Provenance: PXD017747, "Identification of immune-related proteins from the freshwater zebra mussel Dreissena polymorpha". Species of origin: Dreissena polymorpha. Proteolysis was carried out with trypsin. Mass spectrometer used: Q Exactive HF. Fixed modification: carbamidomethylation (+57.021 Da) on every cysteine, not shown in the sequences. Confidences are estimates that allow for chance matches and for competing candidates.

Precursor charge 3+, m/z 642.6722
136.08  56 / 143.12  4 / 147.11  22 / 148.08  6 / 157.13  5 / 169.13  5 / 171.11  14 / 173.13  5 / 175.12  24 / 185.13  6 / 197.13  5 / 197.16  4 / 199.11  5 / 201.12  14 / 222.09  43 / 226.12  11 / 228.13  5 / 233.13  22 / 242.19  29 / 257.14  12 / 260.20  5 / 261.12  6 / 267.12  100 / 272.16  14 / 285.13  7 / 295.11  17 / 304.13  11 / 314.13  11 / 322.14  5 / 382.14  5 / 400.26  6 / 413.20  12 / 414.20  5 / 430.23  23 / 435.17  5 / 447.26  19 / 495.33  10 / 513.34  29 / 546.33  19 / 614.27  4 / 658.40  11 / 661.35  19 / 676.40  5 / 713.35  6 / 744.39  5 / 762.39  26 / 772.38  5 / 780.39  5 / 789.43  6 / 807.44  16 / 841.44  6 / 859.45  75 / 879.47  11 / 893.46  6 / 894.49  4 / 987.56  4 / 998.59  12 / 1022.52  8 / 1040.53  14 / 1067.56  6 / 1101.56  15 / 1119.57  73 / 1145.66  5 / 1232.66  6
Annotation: imm(Y) (136.08) | y1 (147.11) | int. AL-CO (157.13) | int. PT-CO (171.11) | int. AL (185.13) | int. PT (199.11) | int. PY-CO (233.13) | int. LK (242.19) | int. PY (261.12) | a2 (267.12) | int. SAL (272.16) | b2 (295.11) | int. YSA-H2O (304.13) | int. PTD (314.13) | int. YSA (322.14) | b3 (382.14) | int. SALK (400.26) | int. PTDV (413.20) | y8++ (430.23) | b4-H2O (435.17) | y4 (447.26) | y5 (546.33) | y6 (661.35) | y7-H2O (744.39) | y7 (762.39) | b7-H2O (789.43) | b7 (807.44) | y8-H2O (841.44) | y8 (859.45) | y9 (1022.52) | b9 (1067.56) | y10-H2O (1101.56) | y10 (1119.57) | y11 (1232.66)
Best candidate: MYSALKIPYPTDVSNVK 0.99
Molecular formula: C88H140N20O26S
Precursor error: -1.1 ppm
Intensity explained: 70%
Cleavages seen: 11 of 16
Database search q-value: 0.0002
Protein match: ATP synthase subunit d, mitochondrial (DPMN_025155, A0A9D4LQS5)
Measured neutral mass: 1924.995 Da